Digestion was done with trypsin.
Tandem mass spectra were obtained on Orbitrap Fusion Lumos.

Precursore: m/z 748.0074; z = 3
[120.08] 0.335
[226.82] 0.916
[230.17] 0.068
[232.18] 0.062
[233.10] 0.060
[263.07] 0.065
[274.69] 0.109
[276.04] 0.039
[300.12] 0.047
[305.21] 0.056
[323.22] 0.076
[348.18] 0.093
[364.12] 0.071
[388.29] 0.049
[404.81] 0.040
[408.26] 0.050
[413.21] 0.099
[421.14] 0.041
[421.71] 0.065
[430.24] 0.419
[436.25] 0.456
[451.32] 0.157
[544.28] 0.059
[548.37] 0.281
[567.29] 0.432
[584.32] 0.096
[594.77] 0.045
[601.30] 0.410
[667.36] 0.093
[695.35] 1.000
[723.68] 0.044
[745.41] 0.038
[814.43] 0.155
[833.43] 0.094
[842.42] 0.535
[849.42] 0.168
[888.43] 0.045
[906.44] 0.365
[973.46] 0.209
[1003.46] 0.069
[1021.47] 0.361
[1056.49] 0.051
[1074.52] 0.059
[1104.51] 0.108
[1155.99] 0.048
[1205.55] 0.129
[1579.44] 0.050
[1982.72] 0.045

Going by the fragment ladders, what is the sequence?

From precursor m/z 748.0074 and charge 3+, the neutral mass comes to 2241.000 Da.

y series, read from the C-terminus, starting from water plus a proton (19.018):
y(n) 430.24: +411.22 = a stretch that the mass alone does not identify
y(n) 544.28: +114.04 = N
y(n) 601.30: +57.02 = G
y(n) 849.42: +248.12 = a gap that could be F + T
y(n) 906.44: +57.02 = G
y(n) 1021.47: +115.03 = D
The last y ion falls 1220.54 short of MH+, which corresponds to a stretch that the mass alone does not identify

b series, N-terminal residue first, counted from a proton (1.007):
b1 436.25: +435.24 = M with the terminal +304.21
b2 567.29: +131.04 = M
b3 695.35: +128.06 = Q
b4 842.42: +147.07 = F
b5 973.46: +131.04 = M
b6 1074.52: +101.06 = T

Joining the ladders at b 1074.52 and y 1021.47: 147.02 = M(+15.99)

Together the steps give [+304.2071]-MMQFMTM[+15.9949]DG(248.12 Da)GN(411.22 Da), with each open stretch written as its mass.

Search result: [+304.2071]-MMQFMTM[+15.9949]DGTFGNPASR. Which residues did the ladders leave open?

- TF: calculated 248.116, observed 248.12
- PASR: calculated 411.223, observed 411.22
Total: 2241.001 Da calculated, 2241.000 Da from the precursor.

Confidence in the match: high
Explained peaks:
m/z 430.24: y(4)
m/z 544.28: y(5)
m/z 601.30: y(6)
m/z 849.42: y(8)
m/z 906.44: y(9)
m/z 1021.47: y(10)
m/z 436.25: b(1)
m/z 567.29: b(2)
m/z 695.35: b(3)
m/z 842.42: b(4)
m/z 973.46: b(5)
m/z 1074.52: b(6)
m/z 413.21: y(4)-NH3
m/z 888.43: y(9)-H2O
m/z 1003.46: y(10)-H2O
m/z 1104.51: y(11)-CH4SO
m/z 1205.55: y(12)-CH4SO
m/z 1056.49: b(6)-H2O
m/z 408.26: a(1)
m/z 667.36: a(3)
m/z 814.43: a(4)
m/z 233.10: int MT
m/z 263.07: int M[+15.9949]D
m/z 364.12: int TM[+15.9949]D
m/z 421.14: int TM[+15.9949]DG
m/z 120.08: F immonium
m/z 305.21: cleaved tag